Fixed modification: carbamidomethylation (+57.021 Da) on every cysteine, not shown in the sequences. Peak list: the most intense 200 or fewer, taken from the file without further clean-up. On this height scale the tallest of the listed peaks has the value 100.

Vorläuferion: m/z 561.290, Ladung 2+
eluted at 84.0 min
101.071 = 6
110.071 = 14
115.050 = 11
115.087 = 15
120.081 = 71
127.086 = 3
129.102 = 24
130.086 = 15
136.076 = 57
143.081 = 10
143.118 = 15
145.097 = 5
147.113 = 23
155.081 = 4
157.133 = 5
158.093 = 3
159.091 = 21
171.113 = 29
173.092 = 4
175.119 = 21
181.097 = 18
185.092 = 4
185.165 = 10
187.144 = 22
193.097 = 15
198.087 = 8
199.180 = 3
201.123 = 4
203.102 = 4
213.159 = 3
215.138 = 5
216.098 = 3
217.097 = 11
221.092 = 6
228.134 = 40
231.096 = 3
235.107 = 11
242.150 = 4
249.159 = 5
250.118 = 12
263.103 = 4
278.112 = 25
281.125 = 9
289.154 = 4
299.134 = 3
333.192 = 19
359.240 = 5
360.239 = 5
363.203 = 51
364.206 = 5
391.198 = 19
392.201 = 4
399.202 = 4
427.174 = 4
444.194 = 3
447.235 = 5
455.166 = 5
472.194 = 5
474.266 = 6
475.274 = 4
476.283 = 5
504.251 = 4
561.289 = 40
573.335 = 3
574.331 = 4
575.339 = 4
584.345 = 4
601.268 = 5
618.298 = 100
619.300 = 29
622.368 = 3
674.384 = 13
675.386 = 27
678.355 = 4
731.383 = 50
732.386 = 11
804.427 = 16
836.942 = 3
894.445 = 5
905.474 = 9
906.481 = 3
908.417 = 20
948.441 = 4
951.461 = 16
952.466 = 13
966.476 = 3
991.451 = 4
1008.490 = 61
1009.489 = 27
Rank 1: IGGYIGGGNWK, probability 99%
Molecular formula: C52H76N14O14
Bond coverage: 9 of 10
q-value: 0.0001
Precursor neutral mass: 1120.565 Da
Peak identities: y1+ (147.113), y2+ (333.192), y3+ (447.235), y4+ (504.251), y6+ (618.298), y7+ (731.383), y8+ (894.445), y9+ (951.461), y10+ (1008.490), b2+ (171.113), b3+ (228.134), b4+ (391.198), y1-H2O+ (129.102), y1-NH3+ (130.086), y6-NH3+ (601.268), a2+ (143.118), a4+ (363.203), p++ (561.289), GG internal (115.050), GY-CO internal (193.097), GY internal (221.092), GGY internal (278.112), Imm-Y (136.076), Imm-W (159.091), a4+ isotope (364.206), b4+ isotope (392.201), y6+ isotope (619.300), y7+ isotope (732.386), y9+ isotope (952.466), y10+ isotope (1009.489)

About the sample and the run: Proteolysis was carried out with trypsin. The mass spectrometer was Q Exactive.